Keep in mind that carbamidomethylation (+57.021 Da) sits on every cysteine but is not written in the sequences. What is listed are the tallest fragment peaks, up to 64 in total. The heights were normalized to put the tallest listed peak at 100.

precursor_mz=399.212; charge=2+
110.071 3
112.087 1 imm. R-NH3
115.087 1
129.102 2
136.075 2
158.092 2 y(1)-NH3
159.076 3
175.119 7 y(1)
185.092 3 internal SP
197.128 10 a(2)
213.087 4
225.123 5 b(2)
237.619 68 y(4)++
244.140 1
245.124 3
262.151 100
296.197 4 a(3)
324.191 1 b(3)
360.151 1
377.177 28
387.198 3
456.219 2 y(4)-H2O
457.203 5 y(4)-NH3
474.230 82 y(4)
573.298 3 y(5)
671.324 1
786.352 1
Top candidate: (pyro)-QIVDSPR (favoured)
Measured neutral mass: 796.409 Da

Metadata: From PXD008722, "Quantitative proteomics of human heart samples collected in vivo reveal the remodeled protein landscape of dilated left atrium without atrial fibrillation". The biological source of the sample is Homo sapiens. Recorded for this sample: material: right atrium biopsy; clinical group: mitral valve regurgitation; fraction: 7. Proteolysis: trypsin. Data were collected with HCD fragmentation on Q Exactive.